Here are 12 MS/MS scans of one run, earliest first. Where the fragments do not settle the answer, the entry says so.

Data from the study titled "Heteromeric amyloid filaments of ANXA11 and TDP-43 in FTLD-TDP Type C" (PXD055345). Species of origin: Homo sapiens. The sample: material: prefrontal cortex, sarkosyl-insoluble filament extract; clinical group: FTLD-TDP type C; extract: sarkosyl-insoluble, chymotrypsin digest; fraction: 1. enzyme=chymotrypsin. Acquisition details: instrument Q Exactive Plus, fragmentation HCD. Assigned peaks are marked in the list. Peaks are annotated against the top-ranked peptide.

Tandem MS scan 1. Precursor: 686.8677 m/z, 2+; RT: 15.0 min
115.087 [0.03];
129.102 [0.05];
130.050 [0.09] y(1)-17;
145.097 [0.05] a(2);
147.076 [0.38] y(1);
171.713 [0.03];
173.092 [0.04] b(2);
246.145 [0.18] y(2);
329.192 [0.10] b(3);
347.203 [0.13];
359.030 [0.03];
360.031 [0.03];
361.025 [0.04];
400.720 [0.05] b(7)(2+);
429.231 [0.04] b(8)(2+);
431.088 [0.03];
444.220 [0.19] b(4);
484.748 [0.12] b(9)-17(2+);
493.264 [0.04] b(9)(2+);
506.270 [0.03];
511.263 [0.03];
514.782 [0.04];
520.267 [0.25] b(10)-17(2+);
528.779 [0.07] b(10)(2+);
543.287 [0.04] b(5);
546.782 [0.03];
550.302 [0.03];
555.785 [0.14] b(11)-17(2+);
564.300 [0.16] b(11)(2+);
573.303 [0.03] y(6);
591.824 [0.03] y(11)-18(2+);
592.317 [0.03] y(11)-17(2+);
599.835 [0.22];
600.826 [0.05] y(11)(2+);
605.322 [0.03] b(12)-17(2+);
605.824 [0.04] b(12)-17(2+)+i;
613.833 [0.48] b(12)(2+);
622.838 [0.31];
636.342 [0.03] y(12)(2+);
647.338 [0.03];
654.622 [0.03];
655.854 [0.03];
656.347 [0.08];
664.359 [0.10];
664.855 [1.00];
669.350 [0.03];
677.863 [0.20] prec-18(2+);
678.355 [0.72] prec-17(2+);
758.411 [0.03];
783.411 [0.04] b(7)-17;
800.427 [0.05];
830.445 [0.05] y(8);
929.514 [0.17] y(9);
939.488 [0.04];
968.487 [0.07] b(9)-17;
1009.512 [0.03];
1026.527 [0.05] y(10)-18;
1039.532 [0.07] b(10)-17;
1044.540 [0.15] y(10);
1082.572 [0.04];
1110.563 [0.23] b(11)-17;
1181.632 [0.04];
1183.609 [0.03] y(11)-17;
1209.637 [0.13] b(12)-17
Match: TARDVTRGQAAVQ (0.99)
Modifications: none | Theoretical neutral mass: 1371.7219 Da | From protein: Carbonyl reductase [NADPH] 1 (CBR1, P16152)

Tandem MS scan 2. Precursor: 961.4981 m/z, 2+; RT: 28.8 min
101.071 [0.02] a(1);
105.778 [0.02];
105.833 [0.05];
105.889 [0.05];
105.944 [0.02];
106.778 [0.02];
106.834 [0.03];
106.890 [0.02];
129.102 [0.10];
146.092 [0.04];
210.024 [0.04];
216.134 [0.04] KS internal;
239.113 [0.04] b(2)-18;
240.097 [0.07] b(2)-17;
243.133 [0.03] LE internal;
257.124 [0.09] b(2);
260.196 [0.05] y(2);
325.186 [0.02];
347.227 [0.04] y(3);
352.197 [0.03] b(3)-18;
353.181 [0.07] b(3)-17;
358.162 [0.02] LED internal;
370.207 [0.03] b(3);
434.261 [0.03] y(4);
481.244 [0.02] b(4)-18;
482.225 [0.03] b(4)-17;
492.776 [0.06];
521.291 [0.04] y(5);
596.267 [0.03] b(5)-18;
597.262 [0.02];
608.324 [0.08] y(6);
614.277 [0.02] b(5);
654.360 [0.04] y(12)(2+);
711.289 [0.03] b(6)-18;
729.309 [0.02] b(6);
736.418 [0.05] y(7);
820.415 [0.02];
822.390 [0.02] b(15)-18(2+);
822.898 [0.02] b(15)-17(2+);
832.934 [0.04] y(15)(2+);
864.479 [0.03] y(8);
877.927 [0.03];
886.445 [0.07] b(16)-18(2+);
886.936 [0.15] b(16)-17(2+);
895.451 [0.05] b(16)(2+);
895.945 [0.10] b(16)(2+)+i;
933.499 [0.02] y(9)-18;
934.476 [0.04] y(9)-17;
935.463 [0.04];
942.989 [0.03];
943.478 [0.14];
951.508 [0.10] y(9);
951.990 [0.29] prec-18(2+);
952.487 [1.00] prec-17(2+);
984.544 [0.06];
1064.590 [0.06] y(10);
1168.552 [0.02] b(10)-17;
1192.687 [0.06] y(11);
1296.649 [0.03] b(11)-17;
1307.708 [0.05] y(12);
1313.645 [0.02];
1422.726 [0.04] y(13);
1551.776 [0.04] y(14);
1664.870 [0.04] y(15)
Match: QQLEDDKLSQKSSSSKL picked at isotope +1 (0.99)
Modifications: none | Theoretical neutral mass: 1919.9800 Da | From protein: Band 4.1-like protein 3 (EPB41L3, Q9Y2J2)

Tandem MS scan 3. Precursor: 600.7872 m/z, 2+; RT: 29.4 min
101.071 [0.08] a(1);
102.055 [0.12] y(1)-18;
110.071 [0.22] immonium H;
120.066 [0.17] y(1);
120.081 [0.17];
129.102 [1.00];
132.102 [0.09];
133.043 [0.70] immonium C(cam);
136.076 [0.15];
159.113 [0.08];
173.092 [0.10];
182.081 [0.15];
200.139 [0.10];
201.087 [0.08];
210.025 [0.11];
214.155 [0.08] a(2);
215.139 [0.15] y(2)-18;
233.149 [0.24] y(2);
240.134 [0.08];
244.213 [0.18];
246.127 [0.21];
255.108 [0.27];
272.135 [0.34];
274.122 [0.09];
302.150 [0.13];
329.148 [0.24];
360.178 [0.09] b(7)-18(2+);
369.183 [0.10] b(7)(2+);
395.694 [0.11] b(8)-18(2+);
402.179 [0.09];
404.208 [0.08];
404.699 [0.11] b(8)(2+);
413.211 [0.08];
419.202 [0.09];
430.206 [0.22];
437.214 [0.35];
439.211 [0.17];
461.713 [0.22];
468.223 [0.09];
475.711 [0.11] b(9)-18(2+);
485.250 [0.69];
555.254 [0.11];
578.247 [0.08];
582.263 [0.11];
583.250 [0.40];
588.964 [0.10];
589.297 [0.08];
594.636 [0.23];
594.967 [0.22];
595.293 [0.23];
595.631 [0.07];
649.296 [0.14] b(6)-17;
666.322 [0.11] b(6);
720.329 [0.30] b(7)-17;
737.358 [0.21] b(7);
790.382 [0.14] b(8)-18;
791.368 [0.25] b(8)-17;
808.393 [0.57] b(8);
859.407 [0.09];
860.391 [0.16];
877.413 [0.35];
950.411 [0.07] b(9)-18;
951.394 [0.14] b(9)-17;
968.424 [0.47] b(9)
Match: QISHEAAAC[Carbamidomethyl]IT (0.99)
Modifications: carbamidomethylation on C9 | Theoretical neutral mass: 1199.5605 Da | From protein: ATP-dependent RNA helicase A (DHX9, Q08211)

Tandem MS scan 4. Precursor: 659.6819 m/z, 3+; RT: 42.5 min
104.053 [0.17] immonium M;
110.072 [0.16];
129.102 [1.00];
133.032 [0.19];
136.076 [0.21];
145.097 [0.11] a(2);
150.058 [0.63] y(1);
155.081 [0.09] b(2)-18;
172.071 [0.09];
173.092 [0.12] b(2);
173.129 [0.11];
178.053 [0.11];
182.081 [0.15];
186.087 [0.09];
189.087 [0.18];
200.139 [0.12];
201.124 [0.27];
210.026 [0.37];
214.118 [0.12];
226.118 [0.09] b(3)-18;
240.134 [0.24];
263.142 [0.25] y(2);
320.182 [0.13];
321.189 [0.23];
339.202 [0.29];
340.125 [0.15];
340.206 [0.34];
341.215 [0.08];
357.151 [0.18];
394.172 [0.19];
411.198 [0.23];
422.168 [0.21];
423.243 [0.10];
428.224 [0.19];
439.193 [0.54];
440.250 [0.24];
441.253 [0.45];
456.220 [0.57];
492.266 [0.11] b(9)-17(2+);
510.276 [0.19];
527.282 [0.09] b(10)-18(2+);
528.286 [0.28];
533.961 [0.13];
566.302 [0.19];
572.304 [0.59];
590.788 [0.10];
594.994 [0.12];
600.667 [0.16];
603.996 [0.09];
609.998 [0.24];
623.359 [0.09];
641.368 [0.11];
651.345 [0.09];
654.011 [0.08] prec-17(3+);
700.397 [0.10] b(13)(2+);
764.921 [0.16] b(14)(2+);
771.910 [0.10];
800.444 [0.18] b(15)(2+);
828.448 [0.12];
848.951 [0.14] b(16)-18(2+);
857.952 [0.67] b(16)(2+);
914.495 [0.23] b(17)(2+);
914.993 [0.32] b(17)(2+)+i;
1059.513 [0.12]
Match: ATAKENEKKAKSLEADLM (0.90)
Modifications: none | Theoretical neutral mass: 1976.0248 Da | From protein: Myosin-11 (MYH11, P35749)

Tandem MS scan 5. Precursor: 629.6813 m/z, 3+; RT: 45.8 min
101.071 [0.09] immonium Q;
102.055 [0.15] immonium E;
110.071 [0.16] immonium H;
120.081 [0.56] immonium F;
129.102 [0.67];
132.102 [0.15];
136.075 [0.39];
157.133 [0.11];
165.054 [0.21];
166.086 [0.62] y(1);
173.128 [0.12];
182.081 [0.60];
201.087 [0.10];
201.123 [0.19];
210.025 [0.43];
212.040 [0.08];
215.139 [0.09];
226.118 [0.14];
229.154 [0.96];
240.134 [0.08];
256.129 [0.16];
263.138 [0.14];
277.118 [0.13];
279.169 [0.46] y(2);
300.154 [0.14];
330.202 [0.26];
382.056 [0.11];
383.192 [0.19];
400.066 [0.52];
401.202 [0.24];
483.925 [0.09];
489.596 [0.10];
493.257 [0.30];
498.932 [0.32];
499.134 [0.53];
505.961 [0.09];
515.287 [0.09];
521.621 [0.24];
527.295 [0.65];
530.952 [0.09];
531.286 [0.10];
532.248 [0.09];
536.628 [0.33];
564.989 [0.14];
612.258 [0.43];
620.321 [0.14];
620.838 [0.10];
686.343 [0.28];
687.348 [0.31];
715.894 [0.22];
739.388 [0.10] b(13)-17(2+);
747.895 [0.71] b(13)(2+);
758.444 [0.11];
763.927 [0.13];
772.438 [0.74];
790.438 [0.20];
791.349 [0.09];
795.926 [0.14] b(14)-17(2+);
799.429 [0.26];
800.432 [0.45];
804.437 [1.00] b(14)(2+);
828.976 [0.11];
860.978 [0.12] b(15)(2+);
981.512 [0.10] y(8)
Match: AVRAIKEHKM[Oxidation]DQAIIF picked at isotope +1 (0.80)

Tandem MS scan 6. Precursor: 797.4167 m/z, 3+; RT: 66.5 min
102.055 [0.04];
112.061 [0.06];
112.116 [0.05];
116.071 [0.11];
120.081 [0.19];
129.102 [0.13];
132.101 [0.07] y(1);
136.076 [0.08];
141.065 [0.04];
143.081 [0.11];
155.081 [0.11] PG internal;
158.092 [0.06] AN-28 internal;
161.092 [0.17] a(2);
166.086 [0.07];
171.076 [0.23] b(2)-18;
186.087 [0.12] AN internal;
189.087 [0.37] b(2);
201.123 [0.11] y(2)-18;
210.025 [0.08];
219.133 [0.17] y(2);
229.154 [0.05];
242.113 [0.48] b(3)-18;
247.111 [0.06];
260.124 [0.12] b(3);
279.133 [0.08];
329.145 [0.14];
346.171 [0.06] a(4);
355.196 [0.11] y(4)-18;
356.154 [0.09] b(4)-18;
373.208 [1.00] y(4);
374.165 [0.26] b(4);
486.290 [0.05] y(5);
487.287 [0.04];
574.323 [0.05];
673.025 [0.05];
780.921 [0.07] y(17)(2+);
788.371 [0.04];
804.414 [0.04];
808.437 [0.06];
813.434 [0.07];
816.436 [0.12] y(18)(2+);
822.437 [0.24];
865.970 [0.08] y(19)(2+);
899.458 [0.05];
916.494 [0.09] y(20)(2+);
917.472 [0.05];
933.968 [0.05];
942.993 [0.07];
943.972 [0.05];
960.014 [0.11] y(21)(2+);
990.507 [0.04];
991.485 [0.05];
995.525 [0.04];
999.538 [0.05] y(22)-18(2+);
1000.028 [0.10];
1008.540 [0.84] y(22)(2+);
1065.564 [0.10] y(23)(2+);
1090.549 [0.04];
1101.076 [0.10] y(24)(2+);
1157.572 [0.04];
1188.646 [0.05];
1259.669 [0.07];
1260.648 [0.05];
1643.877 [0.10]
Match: STANPSTVAGRVSAGSSKASSLPGSL picked at isotope +1 (0.90)
Modifications: none | Theoretical neutral mass: 2388.2245 Da | From protein: CLIP-associating protein 2 (CLASP2, O75122)

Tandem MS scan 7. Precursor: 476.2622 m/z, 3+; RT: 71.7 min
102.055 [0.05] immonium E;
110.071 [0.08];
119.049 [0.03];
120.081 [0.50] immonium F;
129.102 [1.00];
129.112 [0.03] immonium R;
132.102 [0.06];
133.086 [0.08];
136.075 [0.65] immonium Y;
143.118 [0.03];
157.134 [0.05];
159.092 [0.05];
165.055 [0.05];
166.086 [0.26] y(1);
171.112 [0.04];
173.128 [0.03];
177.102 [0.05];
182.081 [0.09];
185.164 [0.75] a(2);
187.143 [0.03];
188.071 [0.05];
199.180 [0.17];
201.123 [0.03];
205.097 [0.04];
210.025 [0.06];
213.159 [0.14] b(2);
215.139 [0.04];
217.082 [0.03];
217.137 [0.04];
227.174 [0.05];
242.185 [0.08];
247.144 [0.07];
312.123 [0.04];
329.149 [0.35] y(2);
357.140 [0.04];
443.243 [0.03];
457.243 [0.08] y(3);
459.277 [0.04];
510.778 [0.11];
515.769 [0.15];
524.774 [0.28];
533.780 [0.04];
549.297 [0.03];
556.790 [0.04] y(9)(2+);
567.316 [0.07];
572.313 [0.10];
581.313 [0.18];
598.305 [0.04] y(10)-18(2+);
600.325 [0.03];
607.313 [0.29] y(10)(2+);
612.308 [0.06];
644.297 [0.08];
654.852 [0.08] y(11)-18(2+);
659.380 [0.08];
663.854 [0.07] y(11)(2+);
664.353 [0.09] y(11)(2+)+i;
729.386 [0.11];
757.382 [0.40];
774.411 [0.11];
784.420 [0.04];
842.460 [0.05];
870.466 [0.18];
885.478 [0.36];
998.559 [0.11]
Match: VLTEREGALKYF picked at isotope +1 (0.99)
Modifications: none | Theoretical neutral mass: 1424.7664 Da | From protein: Arf-GAP with dual PH domain-containing protein 1 (ADAP1, O75689)

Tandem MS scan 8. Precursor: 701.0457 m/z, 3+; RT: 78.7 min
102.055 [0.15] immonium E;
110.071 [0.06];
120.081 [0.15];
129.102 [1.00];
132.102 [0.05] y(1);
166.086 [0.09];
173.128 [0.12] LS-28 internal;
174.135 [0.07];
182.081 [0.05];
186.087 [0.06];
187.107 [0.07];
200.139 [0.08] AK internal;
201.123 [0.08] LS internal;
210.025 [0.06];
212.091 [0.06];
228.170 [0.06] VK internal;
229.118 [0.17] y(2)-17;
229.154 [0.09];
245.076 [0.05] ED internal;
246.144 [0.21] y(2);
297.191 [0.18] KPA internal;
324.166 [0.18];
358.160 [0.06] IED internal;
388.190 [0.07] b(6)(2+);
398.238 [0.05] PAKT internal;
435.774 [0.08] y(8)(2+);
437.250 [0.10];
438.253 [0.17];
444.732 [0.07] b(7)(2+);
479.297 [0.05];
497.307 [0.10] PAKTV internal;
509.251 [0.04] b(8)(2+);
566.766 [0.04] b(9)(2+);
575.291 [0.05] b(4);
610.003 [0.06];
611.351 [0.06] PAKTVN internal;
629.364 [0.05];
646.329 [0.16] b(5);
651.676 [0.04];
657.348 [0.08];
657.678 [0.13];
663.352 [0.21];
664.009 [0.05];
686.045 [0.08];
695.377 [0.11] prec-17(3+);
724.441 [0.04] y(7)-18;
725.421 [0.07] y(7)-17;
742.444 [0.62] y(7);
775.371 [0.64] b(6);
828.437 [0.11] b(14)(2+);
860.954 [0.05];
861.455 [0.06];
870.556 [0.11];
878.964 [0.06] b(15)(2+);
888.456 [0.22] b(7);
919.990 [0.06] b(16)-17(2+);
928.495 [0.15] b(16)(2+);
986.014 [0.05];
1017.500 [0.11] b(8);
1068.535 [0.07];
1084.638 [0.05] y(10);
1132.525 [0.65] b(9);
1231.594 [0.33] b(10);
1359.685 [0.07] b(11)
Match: RW[Dioxidation]LSAEIEDVKPAKTVNI (0.85)
Modifications: dioxidation on W2 | Theoretical neutral mass: 2100.1215 Da | From protein: NADH dehydrogenase [ubiquinone] 1 alpha subcomplex subunit 9, mitochondrial (NDUFA9, Q16795)

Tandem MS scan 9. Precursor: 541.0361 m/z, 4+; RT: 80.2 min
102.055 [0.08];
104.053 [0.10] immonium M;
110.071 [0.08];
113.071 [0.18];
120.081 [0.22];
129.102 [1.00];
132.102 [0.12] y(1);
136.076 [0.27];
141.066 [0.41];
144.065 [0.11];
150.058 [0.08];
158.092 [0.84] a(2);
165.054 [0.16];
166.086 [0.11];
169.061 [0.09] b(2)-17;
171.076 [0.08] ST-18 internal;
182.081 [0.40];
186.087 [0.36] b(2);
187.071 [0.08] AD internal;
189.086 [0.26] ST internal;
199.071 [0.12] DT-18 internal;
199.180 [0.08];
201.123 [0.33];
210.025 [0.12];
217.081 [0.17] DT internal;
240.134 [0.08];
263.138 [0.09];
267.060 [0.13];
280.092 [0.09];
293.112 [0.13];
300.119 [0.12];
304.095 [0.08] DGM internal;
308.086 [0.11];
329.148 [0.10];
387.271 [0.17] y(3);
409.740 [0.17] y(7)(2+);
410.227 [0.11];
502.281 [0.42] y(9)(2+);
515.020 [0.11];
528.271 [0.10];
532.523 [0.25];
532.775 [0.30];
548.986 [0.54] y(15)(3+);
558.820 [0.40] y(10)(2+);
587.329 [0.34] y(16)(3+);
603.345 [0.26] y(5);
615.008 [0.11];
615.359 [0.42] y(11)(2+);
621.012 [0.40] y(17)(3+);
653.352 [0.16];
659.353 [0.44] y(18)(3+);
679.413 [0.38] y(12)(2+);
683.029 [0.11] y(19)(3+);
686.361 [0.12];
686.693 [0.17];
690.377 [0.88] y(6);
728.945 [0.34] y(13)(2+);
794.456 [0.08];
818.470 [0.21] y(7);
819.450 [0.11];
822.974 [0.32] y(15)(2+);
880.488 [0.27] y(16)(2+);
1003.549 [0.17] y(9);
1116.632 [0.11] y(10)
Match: NADTDGMVKILGQKSTDRVL (0.99)
Modifications: none | Theoretical neutral mass: 2160.1209 Da | From protein: Dihydrolipoyl dehydrogenase, mitochondrial (DLD, P09622)

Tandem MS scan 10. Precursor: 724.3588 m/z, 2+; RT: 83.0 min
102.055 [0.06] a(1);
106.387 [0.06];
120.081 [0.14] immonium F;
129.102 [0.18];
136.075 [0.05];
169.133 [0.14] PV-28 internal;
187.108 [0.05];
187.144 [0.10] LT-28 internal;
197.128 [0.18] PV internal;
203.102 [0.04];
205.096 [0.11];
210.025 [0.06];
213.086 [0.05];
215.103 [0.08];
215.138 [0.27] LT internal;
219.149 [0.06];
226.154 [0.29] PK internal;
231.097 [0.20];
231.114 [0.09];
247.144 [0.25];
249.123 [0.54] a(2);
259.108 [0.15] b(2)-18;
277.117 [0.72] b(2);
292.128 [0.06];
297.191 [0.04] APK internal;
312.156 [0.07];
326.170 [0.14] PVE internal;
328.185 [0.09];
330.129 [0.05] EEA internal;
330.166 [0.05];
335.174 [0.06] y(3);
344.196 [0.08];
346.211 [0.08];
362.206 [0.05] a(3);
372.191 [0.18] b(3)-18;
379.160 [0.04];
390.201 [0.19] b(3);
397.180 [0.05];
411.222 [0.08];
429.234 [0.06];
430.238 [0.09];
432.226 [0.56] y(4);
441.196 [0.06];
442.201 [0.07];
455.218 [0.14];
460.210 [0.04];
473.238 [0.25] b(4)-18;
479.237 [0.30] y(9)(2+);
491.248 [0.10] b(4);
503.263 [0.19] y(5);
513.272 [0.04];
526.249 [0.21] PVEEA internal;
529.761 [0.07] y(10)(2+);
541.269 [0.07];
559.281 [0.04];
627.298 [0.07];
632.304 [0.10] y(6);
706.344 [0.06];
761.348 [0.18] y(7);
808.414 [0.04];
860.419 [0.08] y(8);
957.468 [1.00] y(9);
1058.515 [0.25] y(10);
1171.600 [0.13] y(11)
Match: EFLTPVEEAPKGM (0.99)
Modifications: none | Theoretical neutral mass: 1446.7065 Da

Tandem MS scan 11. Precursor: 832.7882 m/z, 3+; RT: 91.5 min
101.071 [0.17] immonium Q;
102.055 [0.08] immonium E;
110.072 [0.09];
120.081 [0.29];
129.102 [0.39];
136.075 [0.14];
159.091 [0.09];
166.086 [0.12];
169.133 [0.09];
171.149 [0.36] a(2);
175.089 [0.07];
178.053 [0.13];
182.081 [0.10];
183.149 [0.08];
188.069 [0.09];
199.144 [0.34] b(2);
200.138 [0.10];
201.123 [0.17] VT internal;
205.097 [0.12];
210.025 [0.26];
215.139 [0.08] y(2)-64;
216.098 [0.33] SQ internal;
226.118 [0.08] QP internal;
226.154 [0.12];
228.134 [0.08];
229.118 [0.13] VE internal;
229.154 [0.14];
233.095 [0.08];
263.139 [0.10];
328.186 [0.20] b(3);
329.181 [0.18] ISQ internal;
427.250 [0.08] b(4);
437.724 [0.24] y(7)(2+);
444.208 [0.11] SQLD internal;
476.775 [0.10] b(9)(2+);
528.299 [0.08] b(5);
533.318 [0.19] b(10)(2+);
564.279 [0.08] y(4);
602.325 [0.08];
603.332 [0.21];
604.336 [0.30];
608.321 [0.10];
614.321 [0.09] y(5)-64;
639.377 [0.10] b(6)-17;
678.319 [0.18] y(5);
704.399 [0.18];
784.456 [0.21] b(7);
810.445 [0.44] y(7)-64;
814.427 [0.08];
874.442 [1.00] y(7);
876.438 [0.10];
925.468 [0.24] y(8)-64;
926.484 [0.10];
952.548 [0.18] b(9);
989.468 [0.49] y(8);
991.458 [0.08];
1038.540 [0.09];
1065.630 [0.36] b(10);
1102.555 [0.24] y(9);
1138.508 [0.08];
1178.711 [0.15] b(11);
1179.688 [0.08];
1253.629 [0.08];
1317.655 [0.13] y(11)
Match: VVEVTKQPAIISQLDPVNERM[Oxidation]L picked at isotope +1 (0.99)
Modifications: oxidation on M21 | Theoretical neutral mass: 2494.3465 Da | From protein: ATP-dependent RNA helicase A (DHX9, Q08211)

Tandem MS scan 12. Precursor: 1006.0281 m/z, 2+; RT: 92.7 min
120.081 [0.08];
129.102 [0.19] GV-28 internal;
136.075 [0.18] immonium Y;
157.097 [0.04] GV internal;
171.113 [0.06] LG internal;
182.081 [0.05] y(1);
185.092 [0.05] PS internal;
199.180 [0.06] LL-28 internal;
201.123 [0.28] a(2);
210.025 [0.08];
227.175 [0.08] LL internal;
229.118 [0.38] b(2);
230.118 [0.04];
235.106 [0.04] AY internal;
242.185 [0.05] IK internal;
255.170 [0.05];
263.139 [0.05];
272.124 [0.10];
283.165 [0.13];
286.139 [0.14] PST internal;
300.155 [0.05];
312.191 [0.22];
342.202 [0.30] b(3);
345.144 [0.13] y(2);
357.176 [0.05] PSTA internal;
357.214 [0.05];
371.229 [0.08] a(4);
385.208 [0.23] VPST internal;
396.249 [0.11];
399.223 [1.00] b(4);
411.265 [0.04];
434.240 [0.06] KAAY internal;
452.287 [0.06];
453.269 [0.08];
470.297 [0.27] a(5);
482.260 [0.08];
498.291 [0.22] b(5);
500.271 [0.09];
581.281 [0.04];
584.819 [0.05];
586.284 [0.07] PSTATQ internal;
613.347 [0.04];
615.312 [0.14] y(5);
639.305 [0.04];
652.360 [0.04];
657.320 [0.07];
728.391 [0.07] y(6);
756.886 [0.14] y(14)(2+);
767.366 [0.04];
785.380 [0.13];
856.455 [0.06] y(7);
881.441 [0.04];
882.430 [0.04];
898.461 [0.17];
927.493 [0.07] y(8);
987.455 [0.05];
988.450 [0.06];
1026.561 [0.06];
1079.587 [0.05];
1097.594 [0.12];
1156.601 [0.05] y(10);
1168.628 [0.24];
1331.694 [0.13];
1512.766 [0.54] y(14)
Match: DLLGVPSTATQAQIKAAYY picked at isotope +1 (0.99)
Modifications: none | Theoretical neutral mass: 2009.0470 Da | From protein: DnaJ homolog subfamily C member 30, mitochondrial (DNAJC30, Q96LL9)